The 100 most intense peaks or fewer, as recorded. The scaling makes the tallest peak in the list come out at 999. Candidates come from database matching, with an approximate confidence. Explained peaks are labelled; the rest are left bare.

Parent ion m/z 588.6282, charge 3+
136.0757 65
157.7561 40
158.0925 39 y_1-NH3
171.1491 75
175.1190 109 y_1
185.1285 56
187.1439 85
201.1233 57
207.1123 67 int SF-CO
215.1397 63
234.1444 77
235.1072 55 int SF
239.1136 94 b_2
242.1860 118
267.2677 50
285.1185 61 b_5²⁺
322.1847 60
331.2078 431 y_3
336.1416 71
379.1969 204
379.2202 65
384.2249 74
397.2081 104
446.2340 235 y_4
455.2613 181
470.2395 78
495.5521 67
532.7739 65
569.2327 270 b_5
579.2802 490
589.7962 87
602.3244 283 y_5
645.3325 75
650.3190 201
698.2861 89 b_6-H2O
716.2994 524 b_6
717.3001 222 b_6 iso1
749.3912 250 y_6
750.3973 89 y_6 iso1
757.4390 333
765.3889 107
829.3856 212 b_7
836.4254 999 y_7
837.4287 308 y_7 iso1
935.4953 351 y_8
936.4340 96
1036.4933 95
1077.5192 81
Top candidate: THSDQFLVSFK[Formyl]DVGR (fairly high, 90%)
Precursor mass error: -0.6 ppm
Explained intensity: 59%
Backbone bonds with an ion: 10 of 14
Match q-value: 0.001
Protein match: ATP synthase F(1) complex subunit gamma, mitochondrial (Atp5f1c, Q91VR2)
Protein's organism: Mus musculus
Precursor neutral mass: 1762.863 Da

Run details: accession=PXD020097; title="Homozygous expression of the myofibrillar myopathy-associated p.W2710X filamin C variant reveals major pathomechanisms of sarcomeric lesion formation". The sample analysed here came from Mus musculus. Sample details: material: soleus muscle fiber sarcoplasm, laser-microdissected; extract: tryptic digest. Proteins were digested with trypsin. These spectra were measured on Q Exactive.